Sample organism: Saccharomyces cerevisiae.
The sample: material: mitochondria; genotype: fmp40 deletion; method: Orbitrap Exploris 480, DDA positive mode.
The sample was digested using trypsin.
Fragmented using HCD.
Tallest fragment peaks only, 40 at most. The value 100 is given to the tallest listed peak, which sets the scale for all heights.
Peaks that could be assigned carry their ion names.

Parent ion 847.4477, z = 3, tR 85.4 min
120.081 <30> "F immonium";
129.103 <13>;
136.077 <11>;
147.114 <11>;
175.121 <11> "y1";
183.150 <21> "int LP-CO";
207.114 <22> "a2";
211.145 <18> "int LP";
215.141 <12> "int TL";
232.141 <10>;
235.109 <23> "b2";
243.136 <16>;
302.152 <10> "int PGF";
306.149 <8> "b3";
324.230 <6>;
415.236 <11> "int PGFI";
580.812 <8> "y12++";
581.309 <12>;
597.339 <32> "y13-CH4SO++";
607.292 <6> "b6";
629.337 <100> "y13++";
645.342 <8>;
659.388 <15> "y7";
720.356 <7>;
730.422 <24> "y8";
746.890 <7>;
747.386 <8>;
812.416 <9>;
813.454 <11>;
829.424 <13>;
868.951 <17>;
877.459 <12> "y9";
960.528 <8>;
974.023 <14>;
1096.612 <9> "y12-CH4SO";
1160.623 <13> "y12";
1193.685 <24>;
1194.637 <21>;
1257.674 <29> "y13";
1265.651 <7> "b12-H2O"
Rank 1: SFAPGFIFTTTLPPSVM[Oxidation]AGATAAIR
How sure: fairly confident, 90%
Also possible: none found
Modifications: oxidation on M17 | Elemental formula: C117H182N28O33S | Calculated monoisotopic mass: 2539.3145 Da | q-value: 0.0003 | Taxon: Saccharomyces cerevisiae | Stretches of unproven order: S1-F2, P4-F6, I7-L12, P14-V16, G19-I24